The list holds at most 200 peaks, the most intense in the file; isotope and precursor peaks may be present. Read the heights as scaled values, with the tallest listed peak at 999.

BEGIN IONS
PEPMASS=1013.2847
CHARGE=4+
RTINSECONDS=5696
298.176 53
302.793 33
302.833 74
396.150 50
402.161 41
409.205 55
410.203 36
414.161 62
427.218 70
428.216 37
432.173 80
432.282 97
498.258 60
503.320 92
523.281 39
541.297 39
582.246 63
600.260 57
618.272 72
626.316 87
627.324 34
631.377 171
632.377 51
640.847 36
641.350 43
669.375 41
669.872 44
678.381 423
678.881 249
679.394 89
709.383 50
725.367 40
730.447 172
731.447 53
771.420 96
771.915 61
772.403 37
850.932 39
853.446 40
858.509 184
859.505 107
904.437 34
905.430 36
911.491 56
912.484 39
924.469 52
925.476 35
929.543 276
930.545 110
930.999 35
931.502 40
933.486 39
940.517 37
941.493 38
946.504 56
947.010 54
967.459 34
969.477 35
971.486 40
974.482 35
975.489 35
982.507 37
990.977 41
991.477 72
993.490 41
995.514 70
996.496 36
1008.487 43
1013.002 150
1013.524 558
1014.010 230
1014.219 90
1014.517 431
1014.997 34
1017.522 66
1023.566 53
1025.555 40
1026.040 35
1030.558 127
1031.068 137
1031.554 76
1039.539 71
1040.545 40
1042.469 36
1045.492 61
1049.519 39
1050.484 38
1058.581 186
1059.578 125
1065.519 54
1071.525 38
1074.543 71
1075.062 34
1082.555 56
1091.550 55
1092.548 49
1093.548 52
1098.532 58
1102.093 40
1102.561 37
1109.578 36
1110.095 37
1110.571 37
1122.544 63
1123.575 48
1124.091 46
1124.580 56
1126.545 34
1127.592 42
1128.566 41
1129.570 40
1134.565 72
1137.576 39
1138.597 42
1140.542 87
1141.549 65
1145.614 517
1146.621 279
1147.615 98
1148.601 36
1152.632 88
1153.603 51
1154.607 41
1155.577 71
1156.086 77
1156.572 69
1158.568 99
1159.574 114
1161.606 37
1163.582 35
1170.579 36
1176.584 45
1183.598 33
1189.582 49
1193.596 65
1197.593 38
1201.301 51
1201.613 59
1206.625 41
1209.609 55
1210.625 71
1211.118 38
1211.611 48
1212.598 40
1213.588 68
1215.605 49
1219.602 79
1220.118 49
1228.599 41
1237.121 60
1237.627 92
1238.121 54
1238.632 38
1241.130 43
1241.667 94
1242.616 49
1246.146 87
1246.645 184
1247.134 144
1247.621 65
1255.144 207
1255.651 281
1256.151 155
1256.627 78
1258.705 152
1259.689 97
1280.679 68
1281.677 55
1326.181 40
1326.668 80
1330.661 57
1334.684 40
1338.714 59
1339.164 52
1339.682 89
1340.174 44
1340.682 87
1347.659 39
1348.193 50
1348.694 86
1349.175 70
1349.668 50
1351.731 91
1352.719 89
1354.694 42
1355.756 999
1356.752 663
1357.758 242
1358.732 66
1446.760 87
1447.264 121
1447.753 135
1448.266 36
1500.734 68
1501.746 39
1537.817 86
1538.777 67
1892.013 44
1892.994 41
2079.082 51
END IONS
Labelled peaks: 432.282 = y4; 503.320 = y5 +A; 631.377 = y6 +Q; 730.447 = y7 +V; 858.509 = y8 +Q; 929.543 = y9 +A; 1058.581 = y10 +E; 1145.614 = y11 +S; 1258.705 = y12 +L; 1355.756 = y13 +P; 678.381 = y13++; 771.420 = y14++ +W; 618.272 = b7; 1045.492 = b11; 1158.568 = b12 +L; 1255.144 = b24++; 1348.193 = b25++ +W; 1127.592 = y11-H2O; 1241.667 = y12-NH3; 1338.714 = y13-NH3; 669.375 = y13-H2O++; 669.872 = y13-NH3++; 432.173 = b5-H2O; 600.260 = b7-H2O; 1140.542 = b12-H2O; 969.477 = b19-NH3++; 1026.040 = b20-NH3++; 1082.555 = b21-NH3++; 1210.625 = b23-H2O++; 1246.146 = b24-H2O++; 1246.645 = b24-NH3++; 298.176 = int. PLS; 427.218 = int. PLSE; 428.216 = int. PTQT; 498.258 = int. PLSEA; 541.297 = int. PTQTL; 626.316 = int. PLSEAQ; 627.324 = int. PLSEAQ M+1; 632.377 = y6 M+1; 678.881 = y13++ M+1; 731.447 = y7 M+1; 771.915 = y14++ M+1; 859.505 = y8 M+1; 930.545 = y9 M+1; 1059.578 = y10 M+1; 1141.549 = b12-H2O M+1; 1146.621 = y11 M+1; 1147.615 = y11 M+2; 1159.574 = b12 M+1; 1211.118 = b23-H2O++ M+1; 1211.611 = b23-H2O++ M+2; 1255.651 = b24++ M+1; 1256.151 = b24++ M+2; 1348.694 = b25++ M+1; 1356.752 = y13 M+1; 1357.758 = y13 M+2
Proposed peptides:
1. STSSSPAPTQTLPNSITQRLLEQAWPLSEAQVQASVVK	strong
Theoretical neutral mass: 4049.1069 Da
Intensity explained: 47%
Organism: Mus musculus
Stretches of unproven order: S1-A7, P8-T11, P13-A24, S35-K38

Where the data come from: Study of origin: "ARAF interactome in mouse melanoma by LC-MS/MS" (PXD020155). The sample under study is from Mus musculus. Conditions of this sample: strain: NRAS-mutated mouse melanoma cells; material: cultured melanoma cells; medium: HAM F-12 with 10% fetal bovine serum; extract: anti-ARAF immunoprecipitation, on-bead tryptic digest. The protein sample was treated with trypsin for digestion. The mass spectrometer used was Q Exactive HF-X, with HCD as the fragmentation method.